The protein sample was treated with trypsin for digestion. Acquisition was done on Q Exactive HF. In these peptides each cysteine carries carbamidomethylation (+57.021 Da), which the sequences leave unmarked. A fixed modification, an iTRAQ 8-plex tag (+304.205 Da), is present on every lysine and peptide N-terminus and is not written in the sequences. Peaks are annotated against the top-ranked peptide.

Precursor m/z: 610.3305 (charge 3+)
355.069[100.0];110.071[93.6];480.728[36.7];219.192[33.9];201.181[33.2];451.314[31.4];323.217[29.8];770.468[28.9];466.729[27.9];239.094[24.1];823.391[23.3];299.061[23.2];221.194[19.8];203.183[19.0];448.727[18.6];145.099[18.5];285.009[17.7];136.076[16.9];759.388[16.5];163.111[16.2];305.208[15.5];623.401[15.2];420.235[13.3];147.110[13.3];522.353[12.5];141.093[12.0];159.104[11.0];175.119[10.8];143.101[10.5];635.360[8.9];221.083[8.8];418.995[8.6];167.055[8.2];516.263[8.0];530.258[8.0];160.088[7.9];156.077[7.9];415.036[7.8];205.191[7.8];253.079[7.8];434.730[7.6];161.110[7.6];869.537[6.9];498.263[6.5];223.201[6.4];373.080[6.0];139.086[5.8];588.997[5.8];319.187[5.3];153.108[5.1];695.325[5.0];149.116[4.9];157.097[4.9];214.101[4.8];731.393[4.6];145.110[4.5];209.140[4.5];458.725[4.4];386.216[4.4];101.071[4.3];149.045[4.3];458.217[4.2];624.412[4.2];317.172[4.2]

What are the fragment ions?
451.314 y1
522.353 y2
623.401 y3
770.468 y4
869.537 y5
420.235 b1
695.325 b4
823.391 b5
480.728 b6 2+
530.258 b7 2+
759.388 b5-CH4SO
588.997 precursor-CH4SO 3+
101.071 immonium Q
110.071 immonium H

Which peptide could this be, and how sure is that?
DM[Oxidation]AGQHVFTAK 99%

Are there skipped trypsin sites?
No missed cleavages.

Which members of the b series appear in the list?
b1, b4, b5, b6 and b7.

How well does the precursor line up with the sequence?
By calculation the m/z is 610.3327, which means an error of -3.6 ppm.